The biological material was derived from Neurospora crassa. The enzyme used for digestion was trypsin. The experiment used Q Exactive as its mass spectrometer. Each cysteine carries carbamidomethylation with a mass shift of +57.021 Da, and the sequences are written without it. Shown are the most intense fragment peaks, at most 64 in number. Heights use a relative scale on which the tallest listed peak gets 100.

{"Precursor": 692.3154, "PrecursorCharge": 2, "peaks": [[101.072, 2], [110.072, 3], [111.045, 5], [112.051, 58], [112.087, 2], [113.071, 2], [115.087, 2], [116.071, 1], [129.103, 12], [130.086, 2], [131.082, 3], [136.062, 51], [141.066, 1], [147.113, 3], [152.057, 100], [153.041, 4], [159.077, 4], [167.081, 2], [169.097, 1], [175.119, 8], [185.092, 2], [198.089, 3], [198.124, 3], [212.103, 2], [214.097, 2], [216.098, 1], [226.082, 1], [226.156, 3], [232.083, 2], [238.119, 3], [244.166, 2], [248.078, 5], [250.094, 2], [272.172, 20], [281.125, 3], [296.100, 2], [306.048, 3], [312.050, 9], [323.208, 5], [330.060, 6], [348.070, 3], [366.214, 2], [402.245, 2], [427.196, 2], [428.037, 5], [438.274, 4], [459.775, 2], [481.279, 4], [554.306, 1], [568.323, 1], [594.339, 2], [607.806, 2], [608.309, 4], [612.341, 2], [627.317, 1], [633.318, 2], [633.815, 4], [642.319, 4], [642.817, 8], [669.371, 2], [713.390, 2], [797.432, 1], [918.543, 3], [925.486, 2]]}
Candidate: SPYQPADHDTPR (strong)
Modified residues: none; Precursor error: -3.8 ppm; Cleavages seen: 3 of 11; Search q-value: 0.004; Protein match: Uncharacterized protein (NCU07372, Q7S2J0); Residues: 171-182; Organism: Neurospora crassa; Precursor neutral mass: 1382.616 Da; Order not fixed by the main ion series: S1-P2, Y3-T10
Explained peaks: immonium Q 101.072; immonium H 110.072; immonium R-NH3 112.087; b2-H2O+ 167.081; y1+ 175.119; b2+ 185.092; y2+ 272.172